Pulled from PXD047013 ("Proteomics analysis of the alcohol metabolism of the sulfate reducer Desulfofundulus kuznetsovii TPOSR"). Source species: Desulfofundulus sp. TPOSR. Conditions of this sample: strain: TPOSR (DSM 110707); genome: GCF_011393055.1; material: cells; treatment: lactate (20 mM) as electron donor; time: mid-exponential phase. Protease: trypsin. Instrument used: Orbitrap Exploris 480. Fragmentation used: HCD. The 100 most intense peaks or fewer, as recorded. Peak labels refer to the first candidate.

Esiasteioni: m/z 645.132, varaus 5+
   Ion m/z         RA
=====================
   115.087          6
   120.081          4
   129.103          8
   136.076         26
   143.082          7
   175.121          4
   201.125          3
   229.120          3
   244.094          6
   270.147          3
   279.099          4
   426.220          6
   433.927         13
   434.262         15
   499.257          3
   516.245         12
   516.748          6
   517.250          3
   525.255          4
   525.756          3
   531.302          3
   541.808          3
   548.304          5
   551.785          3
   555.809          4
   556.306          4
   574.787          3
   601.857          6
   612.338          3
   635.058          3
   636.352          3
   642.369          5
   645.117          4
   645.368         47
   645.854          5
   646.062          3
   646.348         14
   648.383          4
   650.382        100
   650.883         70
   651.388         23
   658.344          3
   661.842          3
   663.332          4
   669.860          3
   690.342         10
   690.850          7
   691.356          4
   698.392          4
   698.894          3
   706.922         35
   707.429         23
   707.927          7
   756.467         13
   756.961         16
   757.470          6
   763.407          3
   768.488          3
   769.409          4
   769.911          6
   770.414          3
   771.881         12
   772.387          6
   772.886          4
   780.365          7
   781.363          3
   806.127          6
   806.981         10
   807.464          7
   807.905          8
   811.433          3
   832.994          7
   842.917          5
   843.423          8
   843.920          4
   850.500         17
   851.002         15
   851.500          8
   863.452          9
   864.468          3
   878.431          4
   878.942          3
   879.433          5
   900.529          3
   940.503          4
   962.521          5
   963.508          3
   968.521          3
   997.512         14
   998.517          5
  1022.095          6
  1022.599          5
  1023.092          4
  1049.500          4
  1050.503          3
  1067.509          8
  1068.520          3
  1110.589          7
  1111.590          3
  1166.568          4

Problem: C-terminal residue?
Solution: Residue: arginine (R).

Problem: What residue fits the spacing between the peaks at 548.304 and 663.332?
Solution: The gap equals 115.028 and corresponds to aspartate (D), which has a residue mass of 115.027.

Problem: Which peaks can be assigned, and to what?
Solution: a2 = 115.087, imm. Y = 136.076, b2 = 143.082, y1 = 175.121, int(ADG) = 244.094, b11++ = 499.257, y9++ = 531.302, y4 = 548.304, b12++ = 555.809, b12++ isotope = 556.306, b13++ = 612.338, y11++ = 661.842, y5 = 663.332, b14++ = 669.860, y12++ = 690.342, y12++ isotope = 690.850, y12++ 2nd isotope = 691.356, b16++ = 769.409, b16++ isotope = 769.911, b16++ 2nd isotope = 770.414, y13++ = 771.881, y13++ isotope = 772.387, y13++ 2nd isotope = 772.886, y15++ = 842.917, y15++ isotope = 843.423, y15++ 2nd isotope = 843.920, y7 = 863.452, y16++ = 878.431, b10 = 940.503, y8 = 962.521, b11 = 997.512, b11 isotope = 998.517, b12 = 1110.589, b12 isotope = 1111.590

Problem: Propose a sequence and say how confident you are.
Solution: AADGGLRDALGILDQAAAYGNM[+15.9949]VVTVDHVHR - firm

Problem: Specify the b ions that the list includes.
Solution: b2, b10, b11, b12, b13, b14 and b16.

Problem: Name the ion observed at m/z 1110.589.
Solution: That's b12 at m/z 1110.589, in other words the first 12 residues (AADGGLRDALGI), charge 1+.

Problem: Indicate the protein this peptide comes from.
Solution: DNA-directed DNA polymerase (SAMN02745219_02095, A0A1M6HTT2, Desulfofundulus thermosubterraneus), residues 209 to 239.